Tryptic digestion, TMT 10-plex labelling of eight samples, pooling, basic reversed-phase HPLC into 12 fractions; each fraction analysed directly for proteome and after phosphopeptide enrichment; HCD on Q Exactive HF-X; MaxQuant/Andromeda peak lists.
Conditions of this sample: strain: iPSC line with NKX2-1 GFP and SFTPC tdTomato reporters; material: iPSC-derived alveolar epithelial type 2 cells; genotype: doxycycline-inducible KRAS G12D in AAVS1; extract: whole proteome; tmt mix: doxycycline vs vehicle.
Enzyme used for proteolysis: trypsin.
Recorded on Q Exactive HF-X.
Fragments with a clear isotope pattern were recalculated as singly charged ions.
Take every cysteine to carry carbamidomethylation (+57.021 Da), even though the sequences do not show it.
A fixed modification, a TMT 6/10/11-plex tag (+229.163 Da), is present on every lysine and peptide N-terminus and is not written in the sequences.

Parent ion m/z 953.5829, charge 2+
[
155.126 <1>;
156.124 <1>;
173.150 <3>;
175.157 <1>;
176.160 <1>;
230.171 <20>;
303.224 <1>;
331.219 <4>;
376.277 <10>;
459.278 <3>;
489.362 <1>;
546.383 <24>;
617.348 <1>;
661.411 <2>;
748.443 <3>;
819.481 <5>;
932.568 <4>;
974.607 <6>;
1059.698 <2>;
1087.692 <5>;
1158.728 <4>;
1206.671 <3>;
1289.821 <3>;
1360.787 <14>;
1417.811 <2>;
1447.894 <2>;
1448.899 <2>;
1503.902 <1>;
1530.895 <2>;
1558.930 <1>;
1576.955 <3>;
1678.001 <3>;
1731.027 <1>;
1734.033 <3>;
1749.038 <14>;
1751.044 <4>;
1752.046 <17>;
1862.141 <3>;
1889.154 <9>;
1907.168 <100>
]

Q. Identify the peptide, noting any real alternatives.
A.
1) TQGTKIASDGLK	very high, 99%

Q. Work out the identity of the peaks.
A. cleaved tag at 230.171 | a1 at 303.224 | b1 at 331.219 | y1 at 376.277 | b2 at 459.278 | y2 at 489.362 | y3 at 546.383 | b4 at 617.348 | y4 at 661.411 | y5 at 748.443 | y6 at 819.481 | y7 at 932.568 | b5 at 974.607 | a6 at 1059.698 | b6 at 1087.692 | b7 at 1158.728 | y8 at 1289.821 | b9 at 1360.787 | b10 at 1417.811 | y10 at 1447.894 | y10 13C at 1448.899 | b11 at 1530.895 | y11-NH3 at 1558.930

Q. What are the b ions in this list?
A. b1, b2, b4, b5, b6, b7, b9, b10 and b11.

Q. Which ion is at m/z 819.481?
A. m/z 819.481 corresponds to y6, i.e. the last 6 residues (ASDGLK), charge 1+.

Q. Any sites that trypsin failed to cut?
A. Total missed: 1 (after K5).